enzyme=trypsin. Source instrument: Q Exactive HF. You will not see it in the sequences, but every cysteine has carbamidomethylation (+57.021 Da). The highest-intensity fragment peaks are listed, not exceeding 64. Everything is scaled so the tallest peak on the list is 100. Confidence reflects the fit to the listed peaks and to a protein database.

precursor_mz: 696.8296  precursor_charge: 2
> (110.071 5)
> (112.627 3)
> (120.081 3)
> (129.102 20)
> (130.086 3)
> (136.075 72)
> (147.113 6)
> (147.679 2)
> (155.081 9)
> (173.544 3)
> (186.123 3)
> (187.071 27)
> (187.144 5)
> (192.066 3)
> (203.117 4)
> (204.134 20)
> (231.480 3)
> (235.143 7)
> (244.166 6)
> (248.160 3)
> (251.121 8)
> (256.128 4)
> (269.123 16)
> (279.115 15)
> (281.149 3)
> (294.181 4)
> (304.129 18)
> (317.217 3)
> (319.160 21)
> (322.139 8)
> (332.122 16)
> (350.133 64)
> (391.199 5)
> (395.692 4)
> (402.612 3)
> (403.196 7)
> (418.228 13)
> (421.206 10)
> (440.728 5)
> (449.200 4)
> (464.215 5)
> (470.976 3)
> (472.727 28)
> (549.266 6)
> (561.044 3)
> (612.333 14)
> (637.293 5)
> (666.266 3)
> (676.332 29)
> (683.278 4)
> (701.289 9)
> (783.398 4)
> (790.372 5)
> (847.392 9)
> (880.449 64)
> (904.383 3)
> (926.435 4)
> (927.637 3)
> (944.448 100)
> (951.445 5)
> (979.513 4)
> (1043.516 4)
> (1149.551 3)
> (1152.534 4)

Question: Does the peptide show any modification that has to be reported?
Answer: Yes, oxidation on M11.

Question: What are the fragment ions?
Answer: {"y1+ +K": 147.113, "y2+ +P": 244.166, "y3+ +M[Oxidation]": 391.199, "y6+ +PST": 676.332, "y7+ +N": 790.372, "y7++": 395.692, "y8+ +G": 847.392, "y9+ +P": 944.448, "y9++": 472.727, "y10+ +V": 1043.516, "b2+ +EG": 187.071, "b3+ +Y": 350.133, "b4+ +V": 449.200, "y1-H2O+": 129.102, "y1-NH3+": 130.086, "y6-CH4SO+": 612.333, "y8-CH4SO+": 783.398, "y9-CH4SO+": 880.449, "y9-H2O+": 926.435, "y9-CH4SO++": 440.728, "y9-NH3++": 464.215, "y10-CH4SO+": 979.513, "b3-H2O+": 332.122, "a3+": 322.139, "a4+": 421.206, "PG internal": 155.081, "PGN internal": 269.123, "imm Y": 136.075}

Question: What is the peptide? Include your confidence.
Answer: EGYVPGNPSTM[Oxidation]PK, probability 99%

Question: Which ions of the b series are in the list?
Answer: b2, b3 and b4.

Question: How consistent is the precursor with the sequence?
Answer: +4.0 ppm, based on a calculated m/z of 696.8268.

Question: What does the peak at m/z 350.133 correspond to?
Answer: Peak m/z 350.133 -> b3+: the first 3 residues (EGY), charge 1+.

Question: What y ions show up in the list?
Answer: y1, y2, y3, y6, y7, y8, y9 and y10.